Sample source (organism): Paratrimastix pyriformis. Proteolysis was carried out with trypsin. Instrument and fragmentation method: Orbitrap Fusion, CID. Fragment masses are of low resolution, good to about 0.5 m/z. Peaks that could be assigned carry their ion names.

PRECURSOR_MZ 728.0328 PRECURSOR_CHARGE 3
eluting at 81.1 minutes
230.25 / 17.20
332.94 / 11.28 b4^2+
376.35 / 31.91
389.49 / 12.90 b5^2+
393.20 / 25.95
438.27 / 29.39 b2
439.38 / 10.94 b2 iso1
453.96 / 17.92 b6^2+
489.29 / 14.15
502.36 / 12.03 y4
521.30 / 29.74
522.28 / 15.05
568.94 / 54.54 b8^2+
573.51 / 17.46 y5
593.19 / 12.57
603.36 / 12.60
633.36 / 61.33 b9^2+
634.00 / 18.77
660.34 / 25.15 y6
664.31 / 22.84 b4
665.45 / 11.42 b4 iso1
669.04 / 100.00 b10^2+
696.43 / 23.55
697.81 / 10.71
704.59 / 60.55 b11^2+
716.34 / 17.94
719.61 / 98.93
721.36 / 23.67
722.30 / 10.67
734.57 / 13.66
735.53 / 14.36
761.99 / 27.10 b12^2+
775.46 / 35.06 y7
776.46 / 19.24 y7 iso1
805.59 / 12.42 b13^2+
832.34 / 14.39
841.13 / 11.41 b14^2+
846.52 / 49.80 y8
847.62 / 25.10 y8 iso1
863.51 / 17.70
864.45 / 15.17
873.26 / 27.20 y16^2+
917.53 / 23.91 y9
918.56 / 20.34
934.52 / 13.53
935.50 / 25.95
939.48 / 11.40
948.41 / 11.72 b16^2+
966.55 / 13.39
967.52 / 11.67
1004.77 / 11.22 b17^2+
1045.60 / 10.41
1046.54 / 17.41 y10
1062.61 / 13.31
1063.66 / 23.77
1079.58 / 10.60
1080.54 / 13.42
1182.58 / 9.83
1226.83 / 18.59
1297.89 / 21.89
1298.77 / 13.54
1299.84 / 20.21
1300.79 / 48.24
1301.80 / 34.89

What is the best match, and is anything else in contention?
[TMT6plex]-AHPELEDDEAADSATLIR - confident, 99%

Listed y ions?
y4, y5, y6, y7, y8, y9, y10 and y16.